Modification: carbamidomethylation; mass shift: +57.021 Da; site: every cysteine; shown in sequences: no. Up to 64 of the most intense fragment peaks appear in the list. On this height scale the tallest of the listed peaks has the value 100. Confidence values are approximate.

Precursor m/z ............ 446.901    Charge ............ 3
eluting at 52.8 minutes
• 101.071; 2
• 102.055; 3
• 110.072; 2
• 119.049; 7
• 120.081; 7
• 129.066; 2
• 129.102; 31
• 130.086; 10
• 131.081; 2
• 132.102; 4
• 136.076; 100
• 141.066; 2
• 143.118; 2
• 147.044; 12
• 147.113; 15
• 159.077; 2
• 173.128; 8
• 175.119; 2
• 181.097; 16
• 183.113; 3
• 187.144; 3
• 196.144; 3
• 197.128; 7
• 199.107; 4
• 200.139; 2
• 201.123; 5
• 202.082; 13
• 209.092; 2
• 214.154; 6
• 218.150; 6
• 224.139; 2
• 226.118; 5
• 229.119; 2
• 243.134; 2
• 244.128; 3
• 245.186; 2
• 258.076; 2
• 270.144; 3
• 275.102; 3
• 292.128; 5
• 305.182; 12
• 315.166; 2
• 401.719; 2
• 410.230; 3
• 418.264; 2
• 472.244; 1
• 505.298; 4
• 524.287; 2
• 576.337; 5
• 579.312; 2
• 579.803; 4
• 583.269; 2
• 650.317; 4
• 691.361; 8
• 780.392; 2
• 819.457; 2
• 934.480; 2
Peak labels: 147.113: y1, 218.150: y2, 305.182: y3, 418.264: y4, 505.298: y5, 576.337: y6, 691.361: y7, 819.457: y8, 410.230: y8^2, 934.480: y9, 524.287: y10^2, 292.128: b2, 129.102: y1-H2O, 130.086: y1-NH3, 200.139: y2-H2O, 201.123: y2-NH3, 401.719: y8-NH3^2, 579.312: y11-H2O^2, 579.803: y11-NH3^2, 275.102: b2-NH3, 131.081: AS-CO internal, 141.066: AS-H2O internal, 159.077: AS internal, 229.119: LD internal, 244.128: DK internal, 315.166: KDA internal, 101.071: imm(Q), 136.076: imm(Y)
Rank 1: YQLDKDASISAK (confidence 0.75); or YQLDKDASLSAK (confidence 0.25)

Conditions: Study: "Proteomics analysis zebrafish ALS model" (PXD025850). Taxon: Danio rerio. Larvae lysed, TCA/acetone precipitation, urea, DTT reduction, iodoacetamide alkylation, trypsin digestion, C18 ZipTip cleanup; Easy-nLC II nanoLC on C18 column coupled to Q Exactive, data-dependent top17, 140 min gradient. Sample details: material: whole larvae; time: 6 days post fertilization. Proteolysis: trypsin. The experiment used Q Exactive as its mass spectrometer.